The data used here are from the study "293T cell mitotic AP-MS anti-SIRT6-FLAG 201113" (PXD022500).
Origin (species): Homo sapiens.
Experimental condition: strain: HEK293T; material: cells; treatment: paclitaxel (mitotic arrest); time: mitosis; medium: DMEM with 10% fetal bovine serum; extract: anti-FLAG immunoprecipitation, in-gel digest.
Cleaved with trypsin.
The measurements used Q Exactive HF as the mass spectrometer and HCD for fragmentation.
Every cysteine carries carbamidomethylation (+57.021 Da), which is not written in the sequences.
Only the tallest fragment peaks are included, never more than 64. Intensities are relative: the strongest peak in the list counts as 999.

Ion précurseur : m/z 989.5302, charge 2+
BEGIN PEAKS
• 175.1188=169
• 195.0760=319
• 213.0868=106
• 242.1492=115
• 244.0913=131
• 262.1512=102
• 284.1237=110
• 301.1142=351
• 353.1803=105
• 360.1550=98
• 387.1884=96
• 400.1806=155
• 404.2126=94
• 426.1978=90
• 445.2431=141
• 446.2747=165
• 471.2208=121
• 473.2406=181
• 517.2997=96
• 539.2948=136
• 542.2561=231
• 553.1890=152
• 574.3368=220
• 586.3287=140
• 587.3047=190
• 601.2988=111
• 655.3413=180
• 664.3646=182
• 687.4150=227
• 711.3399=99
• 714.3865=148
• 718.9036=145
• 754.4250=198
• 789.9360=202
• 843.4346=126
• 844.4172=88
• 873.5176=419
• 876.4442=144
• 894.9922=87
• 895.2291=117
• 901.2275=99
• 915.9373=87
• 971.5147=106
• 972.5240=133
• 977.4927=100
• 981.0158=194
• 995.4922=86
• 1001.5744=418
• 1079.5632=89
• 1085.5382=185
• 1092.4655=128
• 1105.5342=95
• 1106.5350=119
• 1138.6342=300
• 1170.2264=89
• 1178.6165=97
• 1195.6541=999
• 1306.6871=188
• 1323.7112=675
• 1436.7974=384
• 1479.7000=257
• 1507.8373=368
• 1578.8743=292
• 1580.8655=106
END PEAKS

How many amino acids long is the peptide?
19 residues.

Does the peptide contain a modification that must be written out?
No reportable modification.

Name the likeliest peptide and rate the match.
1) GDQVAALQGHQSVIQALSR	99%

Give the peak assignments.
1195.6541 y11 | 1323.7112 y12 | 873.5176 y8 | 1001.5744 y9 | 1436.7974 y13 | 1507.8373 y14 | 301.1142 b3 | 1138.6342 y10 | 1578.8743 y15 | 542.2561 b6 | 687.4150 y6 | 574.3368 y5 | 789.9360 y15(2+) | 754.4250 y14(2+) | 981.0158 parent-NH3(2+) | 1306.6871 y12-NH3 | 655.3413 b7 | 175.1188 y1 | 446.2747 y4 | 400.1806 b4 | 718.9036 y13(2+) | 244.0913 int(DQ) | 471.2208 b5 | 1106.5350 b11+i | 242.1492 int(LQ) | 262.1512 y2 | 1178.6165 y11-NH3 | 1105.5342 b11 | 894.9922 y17-NH3(2+)

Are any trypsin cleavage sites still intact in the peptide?
None present.